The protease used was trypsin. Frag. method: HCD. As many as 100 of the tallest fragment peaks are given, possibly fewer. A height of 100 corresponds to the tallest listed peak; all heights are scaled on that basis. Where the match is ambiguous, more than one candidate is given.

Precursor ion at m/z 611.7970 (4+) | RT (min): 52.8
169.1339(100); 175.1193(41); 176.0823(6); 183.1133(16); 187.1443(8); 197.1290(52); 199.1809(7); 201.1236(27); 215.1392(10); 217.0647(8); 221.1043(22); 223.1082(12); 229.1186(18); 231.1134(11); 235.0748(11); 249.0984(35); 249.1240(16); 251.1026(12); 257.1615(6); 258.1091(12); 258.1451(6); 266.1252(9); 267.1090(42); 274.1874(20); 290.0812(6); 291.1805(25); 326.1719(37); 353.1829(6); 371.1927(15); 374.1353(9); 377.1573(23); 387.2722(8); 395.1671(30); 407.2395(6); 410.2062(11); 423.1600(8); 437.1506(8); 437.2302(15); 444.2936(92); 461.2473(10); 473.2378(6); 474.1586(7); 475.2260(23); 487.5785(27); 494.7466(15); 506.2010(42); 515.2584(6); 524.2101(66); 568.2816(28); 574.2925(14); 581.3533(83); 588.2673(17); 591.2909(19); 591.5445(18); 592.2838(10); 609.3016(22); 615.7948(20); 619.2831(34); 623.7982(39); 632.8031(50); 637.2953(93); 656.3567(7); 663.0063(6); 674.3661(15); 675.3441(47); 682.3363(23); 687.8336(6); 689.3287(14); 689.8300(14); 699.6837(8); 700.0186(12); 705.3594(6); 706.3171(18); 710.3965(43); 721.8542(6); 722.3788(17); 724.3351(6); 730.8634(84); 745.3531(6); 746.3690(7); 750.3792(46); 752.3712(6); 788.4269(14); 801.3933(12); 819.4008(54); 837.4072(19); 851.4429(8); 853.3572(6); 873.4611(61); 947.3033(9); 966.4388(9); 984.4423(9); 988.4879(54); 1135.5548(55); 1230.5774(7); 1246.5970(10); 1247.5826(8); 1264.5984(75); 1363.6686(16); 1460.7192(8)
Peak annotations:
169.13,int(PV-CO)
175.12,y1
183.11,int(LS-H2O)
197.13,int(PV)
201.12,int(LS)
217.06,int(SM[Oxidation]-H2O)
229.12,int(VE)
235.07,int(SM[Oxidation])
249.10,b2-H2O
257.16,y2-NH3
258.11,int(QE)
266.13,int(HQ)
267.11,b2
274.19,y2
291.18,y5^2
326.17,int(PVE)
353.18,int(QEL-H2O)
371.19,int(QEL)
377.16,b3-H2O
387.27,y3
395.17,b3
407.24,int(HGLV)
410.21,b7-H2O^2
437.23,y7^2
444.29,y4
461.25,int(LLSM[Oxidation])
473.24,int(PVEF)
487.58,y12^3
494.75,y8^2
506.20,b4-H2O
524.21,b4
568.28,y9^2
581.35,y5
588.27,int(PVEFD)
609.30,a5
619.28,b5-H2O
623.80,y10-H2O^2
632.80,y10^2
637.30,b5
682.34,y11^2
710.40,y6
721.85,y12-H2O^2
724.34,b18^3
730.86,y12^2
750.38,b6
819.40,b7-H2O
837.41,b7
873.46,y7
966.44,b8-H2O
984.44,b8
988.49,y8
1135.55,y9
1246.60,y10-H2O
1247.58,y10-NH3
1264.60,y10
1363.67,y11
1460.72,y12
First choice: EHQELLSM[Oxidation]PVEFDYEHGLVR, probability 99%
Mass error: +4.5 ppm
Share of listed intensity explained: 78%
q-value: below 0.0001